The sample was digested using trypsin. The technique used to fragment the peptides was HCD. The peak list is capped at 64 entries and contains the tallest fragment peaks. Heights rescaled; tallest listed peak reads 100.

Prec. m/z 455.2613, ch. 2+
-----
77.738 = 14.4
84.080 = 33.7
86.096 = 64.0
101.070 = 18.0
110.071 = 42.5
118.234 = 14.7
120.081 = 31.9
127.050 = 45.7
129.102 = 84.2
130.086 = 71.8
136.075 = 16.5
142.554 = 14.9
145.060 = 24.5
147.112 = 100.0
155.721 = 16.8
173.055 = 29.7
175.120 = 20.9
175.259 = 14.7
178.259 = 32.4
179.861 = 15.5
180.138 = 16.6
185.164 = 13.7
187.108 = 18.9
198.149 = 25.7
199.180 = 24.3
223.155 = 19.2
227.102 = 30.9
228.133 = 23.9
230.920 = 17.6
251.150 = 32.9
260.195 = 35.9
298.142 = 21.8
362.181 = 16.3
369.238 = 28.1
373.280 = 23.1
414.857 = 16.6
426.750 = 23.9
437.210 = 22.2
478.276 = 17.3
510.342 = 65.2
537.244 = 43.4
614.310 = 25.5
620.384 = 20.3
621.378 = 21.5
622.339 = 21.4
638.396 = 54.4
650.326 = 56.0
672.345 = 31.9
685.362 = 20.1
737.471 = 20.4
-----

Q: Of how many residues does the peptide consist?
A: A total of 8 residues.

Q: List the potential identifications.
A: GDVQHIIK (confident, 99%)

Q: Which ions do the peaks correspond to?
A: y1 (147.112); y2 (260.195); y3 (373.280); y4 (510.342); y5 (638.396); y6 (737.471); y6^2 (369.238); y7^2 (426.750); b2 (173.055); b5 (537.244); b6 (650.326); y1-H2O (129.102); y1-NH3 (130.086); y5-NH3 (621.378); a2 (145.060); internal HI-CO (223.155); internal VQ (228.133); internal HI (251.150); internal VQHI (478.276); immonium K-NH3 (84.080); immonium L/I (86.096); immonium Q (101.070); immonium H (110.071)

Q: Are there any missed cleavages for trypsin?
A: No site was missed.

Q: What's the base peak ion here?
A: m/z 147.112 is assigned as y1, that is, the last residue (K), charge 1+.

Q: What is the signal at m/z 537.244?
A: The annotation at m/z 537.244 is b5, which stands for the first 5 residues (GDVQH), charge 1+.

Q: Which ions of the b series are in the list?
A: b2, b5 and b6.